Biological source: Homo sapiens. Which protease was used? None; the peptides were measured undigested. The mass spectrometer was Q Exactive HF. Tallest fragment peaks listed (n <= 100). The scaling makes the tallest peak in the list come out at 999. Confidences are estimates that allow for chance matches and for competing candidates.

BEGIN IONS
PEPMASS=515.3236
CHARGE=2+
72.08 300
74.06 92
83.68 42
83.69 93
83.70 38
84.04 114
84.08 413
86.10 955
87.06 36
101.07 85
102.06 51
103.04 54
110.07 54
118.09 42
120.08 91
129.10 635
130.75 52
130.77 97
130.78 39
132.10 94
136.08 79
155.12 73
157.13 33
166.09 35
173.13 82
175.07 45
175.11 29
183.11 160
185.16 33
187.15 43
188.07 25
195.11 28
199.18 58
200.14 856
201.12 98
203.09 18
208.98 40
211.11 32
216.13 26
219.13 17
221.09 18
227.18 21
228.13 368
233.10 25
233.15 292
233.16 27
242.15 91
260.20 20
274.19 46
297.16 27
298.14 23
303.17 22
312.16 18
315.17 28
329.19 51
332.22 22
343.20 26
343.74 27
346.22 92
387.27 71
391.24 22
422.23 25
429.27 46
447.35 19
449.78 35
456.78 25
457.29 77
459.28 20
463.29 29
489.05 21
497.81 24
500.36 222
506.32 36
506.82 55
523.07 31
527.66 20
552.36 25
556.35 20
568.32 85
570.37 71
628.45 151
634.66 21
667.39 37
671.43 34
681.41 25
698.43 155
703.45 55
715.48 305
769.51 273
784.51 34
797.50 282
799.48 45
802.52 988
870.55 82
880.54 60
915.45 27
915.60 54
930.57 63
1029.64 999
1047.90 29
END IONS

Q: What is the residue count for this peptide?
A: Number of residues: 9.

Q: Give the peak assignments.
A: 118.09: y1, 274.19: y2, 387.27: y3, 500.36: y4, 628.45: y5, 715.48: y6, 802.52: y7, 915.60: y8, 228.13: b2, 315.17: b3, 456.78: b8^2+, 784.51: y7-H2O, 211.11: b2-NH3, 297.16: b3-H2O, 298.14: b3-NH3, 87.06: a1, 200.14: a2, 506.32: precursor-H2O^2+, 506.82: precursor-NH3^2+, 1029.64: precursor, 173.13: int LS-CO, 175.07: int SS, 183.11: int LS-H2O, 199.18: int II-CO, 201.12: int LS, 216.13: int SK, 227.18: int II, 303.17: int SSK, 72.08: imm. V, 84.08: imm. K-NH3, 86.10: imm. L/I

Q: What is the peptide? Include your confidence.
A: NLSSKIIRV (prob. 0.99)

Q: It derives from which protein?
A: Transforming growth factor beta activator LRRC33 (NRROS, Q86YC3), residues 622 to 630.

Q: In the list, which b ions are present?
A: b2, b3 and b8.

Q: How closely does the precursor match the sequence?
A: Against the calculated m/z of 515.3244, the error is -1.5 ppm.